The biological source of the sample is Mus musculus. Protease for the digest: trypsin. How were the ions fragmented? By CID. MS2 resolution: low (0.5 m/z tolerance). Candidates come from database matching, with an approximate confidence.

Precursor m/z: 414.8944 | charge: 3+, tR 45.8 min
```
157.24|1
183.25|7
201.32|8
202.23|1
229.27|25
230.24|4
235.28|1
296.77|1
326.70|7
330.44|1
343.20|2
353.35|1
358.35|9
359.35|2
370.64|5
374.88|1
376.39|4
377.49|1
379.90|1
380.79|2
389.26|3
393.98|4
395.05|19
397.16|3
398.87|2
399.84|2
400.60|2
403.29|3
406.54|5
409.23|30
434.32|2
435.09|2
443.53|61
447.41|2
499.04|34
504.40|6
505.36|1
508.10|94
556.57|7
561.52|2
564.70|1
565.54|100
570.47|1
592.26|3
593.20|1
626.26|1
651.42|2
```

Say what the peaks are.
376.39 y1 +K(+229.16); 447.41 y2 +A; 504.40 y3 +G; 651.42 y4 +F; 395.05 y5(2+) +H; 443.53 y6(2+) +P; 508.10 y7(2+) +E; 565.54 y8(2+) +D; 229.27 b2 +LD; 592.26 b5 +EPH; 398.87 b7(2+) +FG; 499.04 y7-18(2+); 201.32 a2; 358.35 b3 or y1-18; 409.23 prec-18(3+); 377.49 y1+i; 505.36 y3+i; 593.20 b5+i

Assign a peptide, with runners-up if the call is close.
LDEPHFGAK(+229.16) (confident)

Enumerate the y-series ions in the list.
y1, y2, y3, y4, y5, y6, y7 and y8.

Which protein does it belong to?
Protein phosphatase 1L (Ppm1l, Q8BHN0), residues 321 to 329.